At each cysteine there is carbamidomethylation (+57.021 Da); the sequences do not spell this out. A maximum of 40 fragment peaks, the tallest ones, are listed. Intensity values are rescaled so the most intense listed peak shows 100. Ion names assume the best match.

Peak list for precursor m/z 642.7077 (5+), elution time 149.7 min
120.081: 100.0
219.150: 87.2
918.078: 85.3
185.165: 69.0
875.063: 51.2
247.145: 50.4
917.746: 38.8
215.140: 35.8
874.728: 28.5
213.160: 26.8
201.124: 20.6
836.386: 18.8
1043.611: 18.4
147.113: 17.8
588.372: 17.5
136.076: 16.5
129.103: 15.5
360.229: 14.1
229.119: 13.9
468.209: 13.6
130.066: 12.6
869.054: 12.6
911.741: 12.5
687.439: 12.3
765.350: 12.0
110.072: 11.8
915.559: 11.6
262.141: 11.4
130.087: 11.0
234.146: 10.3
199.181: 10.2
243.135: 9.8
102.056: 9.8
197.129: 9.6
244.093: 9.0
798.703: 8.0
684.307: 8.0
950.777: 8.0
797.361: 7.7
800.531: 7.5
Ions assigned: y1 +K = 147.113, y2 +D = 262.141, y18³⁺ = 765.350, y21³⁺ +GGV = 836.386, y22³⁺ +N[Deamidated] = 874.728, y23³⁺ +E = 917.746, b2 +FV = 247.145, b3 +L = 360.229, y1-H2O = 129.103, y1-NH3 = 130.087, a2 = 219.150, internal VL-CO = 185.165, internal VT = 201.124, internal VL = 213.160, internal LE-CO = 215.140, internal VE = 229.119, internal LE = 243.135, imm. E = 102.056, imm. H = 110.072, imm. F = 120.081, y22³⁺ M+1 = 875.063, y23³⁺ M+1 = 918.078
Interpretation: FVLVEN[Deamidated]GGVTRWEECSNRFLETGHEDK
Certainty: 45%
Lower-ranked matches: FVLVENGGVTRWEECSN[Deamidated]RFLETGHEDK (40%)
Localization is not certain.
Protein match: Starch-binding domain-containing protein 1 (STBD1, O95210) | Position in protein: 323-349 | Precursor neutral mass: 3208.502 Da

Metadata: In terms of species, the sample is from Homo sapiens. Conditions of this sample: method: Q Exactive, LC-MS/MS. Cleaved with trypsin. Method used for fragmentation: HCD.